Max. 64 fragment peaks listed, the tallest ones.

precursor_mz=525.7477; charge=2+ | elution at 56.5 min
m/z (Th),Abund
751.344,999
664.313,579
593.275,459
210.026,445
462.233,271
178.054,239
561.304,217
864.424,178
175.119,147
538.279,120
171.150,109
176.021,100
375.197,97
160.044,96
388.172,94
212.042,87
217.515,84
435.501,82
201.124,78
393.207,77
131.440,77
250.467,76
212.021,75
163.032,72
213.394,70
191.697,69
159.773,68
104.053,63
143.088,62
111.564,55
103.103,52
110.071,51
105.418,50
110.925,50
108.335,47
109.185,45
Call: ADLSAMSAER
Conf.: 99%
Mods: none; Theoretical neutral mass: 1049.4812 Da; Precursor error: -0.3 ppm; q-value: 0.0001; Protein match: Serpin B9 (SERPINB9, P50453); Protein's organism: Homo sapiens; Stretches of unproven order: A1-D2, A8-E9
Peak labels:
175.119  y(1)
375.197  y(3)
462.233  y(4)
593.275  y(5)
664.313  y(6)
751.344  y(7)
864.424  y(8)
201.124  int. LS
104.053  imm. M

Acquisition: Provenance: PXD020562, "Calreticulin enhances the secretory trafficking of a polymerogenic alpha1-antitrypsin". Species: Homo sapiens. Sample details: strain: Huh7.5; material: hepatoma cells; treatment: transfected with eYFP-ATZ; extract: GFP-Trap pull-down of eYFP-ATZ. Protease: trypsin. Fragmentation used: HCD.